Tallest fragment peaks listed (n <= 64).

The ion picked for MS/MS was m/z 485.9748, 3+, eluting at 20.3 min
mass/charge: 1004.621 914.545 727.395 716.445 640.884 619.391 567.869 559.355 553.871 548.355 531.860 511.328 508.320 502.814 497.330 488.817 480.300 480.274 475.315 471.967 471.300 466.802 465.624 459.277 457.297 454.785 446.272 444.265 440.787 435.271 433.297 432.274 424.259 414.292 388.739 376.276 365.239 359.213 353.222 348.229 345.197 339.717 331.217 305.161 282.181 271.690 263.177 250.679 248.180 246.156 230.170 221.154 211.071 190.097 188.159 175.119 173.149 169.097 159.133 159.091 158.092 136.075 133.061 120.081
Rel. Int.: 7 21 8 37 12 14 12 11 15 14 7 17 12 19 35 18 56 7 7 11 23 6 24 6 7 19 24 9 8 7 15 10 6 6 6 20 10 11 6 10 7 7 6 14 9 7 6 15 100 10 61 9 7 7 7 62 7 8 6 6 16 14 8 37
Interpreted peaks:
120.081: imm. F
158.092: y1-NH3
175.119: y1
230.170: intact tag
263.177: b2-NH3++
271.690: b2++
282.181: PAL internal
305.161: y2-NH3
435.271: y3
446.272: b6-NH3++
454.785: b6++
480.300: prec-NH3+++
502.814: b7-NH3++
511.328: b7++
548.355: y4
559.355: b8-NH3++
567.869: b8++
619.391: y5
716.445: y6
914.545: y8
1004.621: b7-NH3
Likeliest peptide: [+229.1629]-RRPTPALLFR
How sure: 99%
Explained intensity: 47% | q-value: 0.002 | Observed mass: 1454.903 Da | Residues the ladder does not order: R1-R2, P3-T4

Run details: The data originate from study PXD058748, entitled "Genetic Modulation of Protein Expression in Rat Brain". The sample derives from Rattus norvegicus. Conditions of this sample: material: whole brain. Digestion of the proteins employed trypsin. The measurements used Orbitrap Fusion as the mass spectrometer and HCD for fragmentation.